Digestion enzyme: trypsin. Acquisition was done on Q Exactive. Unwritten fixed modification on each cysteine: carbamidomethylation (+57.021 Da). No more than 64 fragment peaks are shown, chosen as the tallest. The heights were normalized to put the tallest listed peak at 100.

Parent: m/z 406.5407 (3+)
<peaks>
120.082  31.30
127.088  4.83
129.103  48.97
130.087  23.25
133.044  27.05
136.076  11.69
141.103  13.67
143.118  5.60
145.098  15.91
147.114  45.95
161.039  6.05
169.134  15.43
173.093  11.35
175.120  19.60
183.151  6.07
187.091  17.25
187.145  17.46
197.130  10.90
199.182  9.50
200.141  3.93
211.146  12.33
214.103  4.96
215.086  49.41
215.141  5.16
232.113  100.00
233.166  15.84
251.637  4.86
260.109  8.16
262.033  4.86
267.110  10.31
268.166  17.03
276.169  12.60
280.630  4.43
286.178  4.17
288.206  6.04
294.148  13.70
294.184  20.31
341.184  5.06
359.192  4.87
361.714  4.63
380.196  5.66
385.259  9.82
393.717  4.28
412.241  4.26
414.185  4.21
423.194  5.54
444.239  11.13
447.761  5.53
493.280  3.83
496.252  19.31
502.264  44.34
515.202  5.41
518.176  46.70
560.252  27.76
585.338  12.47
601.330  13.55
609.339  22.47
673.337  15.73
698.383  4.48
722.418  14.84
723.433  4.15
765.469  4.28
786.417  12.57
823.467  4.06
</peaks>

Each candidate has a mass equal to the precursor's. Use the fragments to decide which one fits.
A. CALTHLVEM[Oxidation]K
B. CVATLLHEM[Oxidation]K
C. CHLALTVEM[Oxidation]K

Choice B, CVATLLHEM[Oxidation]K.

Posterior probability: 0.99
Fragment ions:
  232.113 a2
  129.103 y1-H2O
  147.114 y1
  560.252 y4
  133.044 a1
  130.087 y1-NH3
  609.339 y5-CH4SO
  496.252 y4-CH4SO
  268.166 internal-ATL-H2O
  673.337 y5
  294.148 y2
  786.417 y6
  444.239 y7++
  260.109 b2
  380.196 internal-LHE
  423.194 y3
  359.192 y3-CH4SO
  361.714 y6-CH4SO++
  280.630 y4++
  393.717 y6++
  412.241 y7-CH4SO++
  414.185 b4-H2O
  286.178 internal-ATL
  823.467 y7-CH4SO
  493.280 internal-LLHE